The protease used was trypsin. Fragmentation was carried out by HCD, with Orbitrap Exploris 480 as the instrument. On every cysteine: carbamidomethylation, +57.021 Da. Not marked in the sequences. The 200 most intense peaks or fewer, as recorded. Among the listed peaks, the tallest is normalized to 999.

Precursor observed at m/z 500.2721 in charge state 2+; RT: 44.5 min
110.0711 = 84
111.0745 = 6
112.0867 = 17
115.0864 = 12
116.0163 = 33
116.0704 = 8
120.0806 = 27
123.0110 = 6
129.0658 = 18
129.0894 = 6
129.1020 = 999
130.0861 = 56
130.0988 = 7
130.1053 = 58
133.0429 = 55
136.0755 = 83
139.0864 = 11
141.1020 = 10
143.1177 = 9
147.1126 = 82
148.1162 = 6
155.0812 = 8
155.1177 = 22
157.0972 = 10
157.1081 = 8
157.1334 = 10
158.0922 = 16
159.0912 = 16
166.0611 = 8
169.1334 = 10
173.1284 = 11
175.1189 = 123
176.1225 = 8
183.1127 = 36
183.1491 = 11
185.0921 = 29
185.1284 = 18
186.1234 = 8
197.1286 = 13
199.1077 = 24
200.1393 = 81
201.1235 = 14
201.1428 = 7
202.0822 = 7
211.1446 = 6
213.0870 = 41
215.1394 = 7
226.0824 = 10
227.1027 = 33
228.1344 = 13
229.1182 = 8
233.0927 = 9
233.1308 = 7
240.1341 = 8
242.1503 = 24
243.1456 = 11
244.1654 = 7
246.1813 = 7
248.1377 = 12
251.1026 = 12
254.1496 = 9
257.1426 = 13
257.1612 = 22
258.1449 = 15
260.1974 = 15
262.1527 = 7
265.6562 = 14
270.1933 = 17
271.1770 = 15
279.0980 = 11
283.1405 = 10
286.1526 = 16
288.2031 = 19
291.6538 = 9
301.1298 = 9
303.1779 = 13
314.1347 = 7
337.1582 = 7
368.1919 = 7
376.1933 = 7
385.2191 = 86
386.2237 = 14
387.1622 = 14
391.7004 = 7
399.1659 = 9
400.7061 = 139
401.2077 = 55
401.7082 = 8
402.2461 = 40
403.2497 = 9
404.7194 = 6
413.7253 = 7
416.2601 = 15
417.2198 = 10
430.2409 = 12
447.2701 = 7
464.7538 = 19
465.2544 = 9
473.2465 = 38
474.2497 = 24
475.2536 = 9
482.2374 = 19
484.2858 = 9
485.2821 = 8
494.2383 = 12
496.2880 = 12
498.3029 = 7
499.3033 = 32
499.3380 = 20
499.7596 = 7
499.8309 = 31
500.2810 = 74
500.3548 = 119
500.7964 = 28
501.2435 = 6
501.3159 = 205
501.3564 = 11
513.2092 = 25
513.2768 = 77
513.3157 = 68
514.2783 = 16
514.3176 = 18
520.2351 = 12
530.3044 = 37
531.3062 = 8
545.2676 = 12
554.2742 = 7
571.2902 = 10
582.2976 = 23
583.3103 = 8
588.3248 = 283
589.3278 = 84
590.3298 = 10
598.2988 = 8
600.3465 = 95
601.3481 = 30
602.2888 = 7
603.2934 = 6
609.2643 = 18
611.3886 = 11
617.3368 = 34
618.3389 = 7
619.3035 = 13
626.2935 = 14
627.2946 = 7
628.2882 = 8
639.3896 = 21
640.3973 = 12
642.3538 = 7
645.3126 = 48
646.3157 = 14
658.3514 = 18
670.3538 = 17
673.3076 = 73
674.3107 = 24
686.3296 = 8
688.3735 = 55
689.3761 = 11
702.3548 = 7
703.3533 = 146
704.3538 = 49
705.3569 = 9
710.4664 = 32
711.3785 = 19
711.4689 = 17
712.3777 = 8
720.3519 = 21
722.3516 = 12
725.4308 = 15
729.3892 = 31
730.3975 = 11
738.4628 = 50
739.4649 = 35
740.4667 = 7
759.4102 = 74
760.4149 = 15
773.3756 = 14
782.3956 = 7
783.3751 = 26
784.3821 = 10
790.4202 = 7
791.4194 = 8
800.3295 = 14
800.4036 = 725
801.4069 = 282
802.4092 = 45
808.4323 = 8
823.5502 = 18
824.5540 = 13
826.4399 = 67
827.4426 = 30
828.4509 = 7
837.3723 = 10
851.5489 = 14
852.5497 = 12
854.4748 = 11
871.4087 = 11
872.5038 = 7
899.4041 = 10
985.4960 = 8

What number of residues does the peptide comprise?
8 amino acid residues.

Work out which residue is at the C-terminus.
Arginine (R)

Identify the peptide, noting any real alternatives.
AKPDWNIR
Confidence: 0.99

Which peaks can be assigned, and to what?
112.0867 (imm. R-NH3); 157.1081 (y1-H2O); 158.0922 (y1-NH3); 159.0912 (imm. W); 175.1189 (y1); 176.1225 (y1+i); 183.1127 (b2-NH3); 200.1393 (b2); 201.1428 (b2+i); 270.1933 (y2-H2O); 271.1770 (y2-NH3); 286.1526 (y4-NH3²⁺); 288.2031 (y2); 385.2191 (y3-NH3); 386.2237 (y3-NH3+i); 391.7004 (y6-H2O²⁺); 399.1659 (int(PDW)); 400.7061 (y6²⁺); 401.2077 (y6²⁺+i); 401.7082 (y6²⁺+2i); 402.2461 (y3); 403.2497 (y3+i); 464.7538 (y7²⁺); 465.2544 (y7²⁺+i); 513.2092 (int(PDWN)); 588.3248 (y4); 589.3278 (y4+i); 590.3298 (y4+2i); 598.2988 (b5); 626.2935 (int(PDWNI)); 627.2946 (int(PDWNI)+i); 686.3296 (y5-NH3); 703.3533 (y5); 704.3538 (y5+i); 705.3569 (y5+2i); 782.3956 (y6-H2O); 783.3751 (y6-NH3); 784.3821 (y6-NH3+i); 800.4036 (y6); 801.4069 (y6+i); 802.4092 (y6+2i)
Probably co-isolated: GAIAASLNQR, charge 2, m/z 500.78; its peaks: 129.0658 (b2); 242.1503 (b3); 303.1779 (y2); 417.2198 (y3); 530.3044 (y4); 617.3368 (y5); 688.3735 (y6); 759.4102 (y7); 826.4399 (b9)